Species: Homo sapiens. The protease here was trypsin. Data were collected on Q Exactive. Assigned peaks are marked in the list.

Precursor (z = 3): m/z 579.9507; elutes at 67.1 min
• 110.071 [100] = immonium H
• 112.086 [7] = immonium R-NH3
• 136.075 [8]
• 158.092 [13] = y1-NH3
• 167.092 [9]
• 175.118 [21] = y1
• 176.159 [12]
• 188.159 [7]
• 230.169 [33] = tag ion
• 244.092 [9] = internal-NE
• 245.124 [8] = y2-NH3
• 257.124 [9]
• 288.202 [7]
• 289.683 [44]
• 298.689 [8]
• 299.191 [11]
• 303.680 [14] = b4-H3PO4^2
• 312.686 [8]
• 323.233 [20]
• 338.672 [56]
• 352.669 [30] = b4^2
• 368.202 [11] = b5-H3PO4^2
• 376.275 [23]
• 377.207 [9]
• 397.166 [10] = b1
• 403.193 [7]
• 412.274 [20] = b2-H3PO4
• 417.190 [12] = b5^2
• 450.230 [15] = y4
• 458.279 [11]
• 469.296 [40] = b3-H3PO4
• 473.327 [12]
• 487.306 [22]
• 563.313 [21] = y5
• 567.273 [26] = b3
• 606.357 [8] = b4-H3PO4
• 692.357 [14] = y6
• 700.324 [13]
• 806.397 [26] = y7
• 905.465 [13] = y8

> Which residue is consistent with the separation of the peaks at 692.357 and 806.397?
Peak-to-peak difference 114.040; matches asparagine (N), residue mass 114.043.

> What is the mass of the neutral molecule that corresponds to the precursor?
1736.830 Da; that is (m/z − 1.00728) times 3.

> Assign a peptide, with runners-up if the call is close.
(tmt)-S(ph)LGHEVNELTSSR
Confidence in the match: near certain, 99%

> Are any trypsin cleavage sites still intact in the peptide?
Missed cleavages: none.

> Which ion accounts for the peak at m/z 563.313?
For m/z 563.313, the assignment is y5: the last 5 residues (LTSSR), charge 1+.

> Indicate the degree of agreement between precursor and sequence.
With a calculated m/z of 579.9505, the error comes to +0.3 ppm.